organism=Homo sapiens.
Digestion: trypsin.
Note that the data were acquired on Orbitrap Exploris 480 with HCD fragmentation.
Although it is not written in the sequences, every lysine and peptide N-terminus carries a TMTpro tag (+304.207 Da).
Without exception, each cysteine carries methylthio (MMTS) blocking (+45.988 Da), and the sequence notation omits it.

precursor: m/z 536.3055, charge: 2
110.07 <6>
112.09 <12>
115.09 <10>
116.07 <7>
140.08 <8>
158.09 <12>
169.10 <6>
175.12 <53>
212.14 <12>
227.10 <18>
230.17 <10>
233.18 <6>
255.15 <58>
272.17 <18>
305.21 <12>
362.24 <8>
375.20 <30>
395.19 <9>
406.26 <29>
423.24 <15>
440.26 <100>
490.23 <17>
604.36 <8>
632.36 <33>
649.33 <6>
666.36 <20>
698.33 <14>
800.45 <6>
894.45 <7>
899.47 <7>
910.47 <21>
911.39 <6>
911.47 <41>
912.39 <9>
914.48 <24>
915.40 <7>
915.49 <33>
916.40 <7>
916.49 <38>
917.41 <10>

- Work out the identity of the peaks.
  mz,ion
112.09,imm R-NH3
158.09,y(1)-NH3
169.10,internal PA
175.12,y(1)
227.10,internal PE
255.15,y(2)-NH3
272.17,y(2)
305.21,intact tag
395.19,internal PEPA
406.26,b(1)
423.24,y(4)-NH3
440.26,y(4)
604.36,a(3)
632.36,b(3)
649.33,y(6)-NH3
666.36,y(6)
800.45,b(5)

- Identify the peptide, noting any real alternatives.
  TPEPAPR, probability 0.95

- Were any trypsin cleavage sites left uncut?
  No missed sites.

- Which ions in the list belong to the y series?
  y1, y2, y4 and y6.

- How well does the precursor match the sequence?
  Theory gives m/z 536.3095; the error is then -7.5 ppm.

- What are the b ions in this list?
  b1, b3 and b5.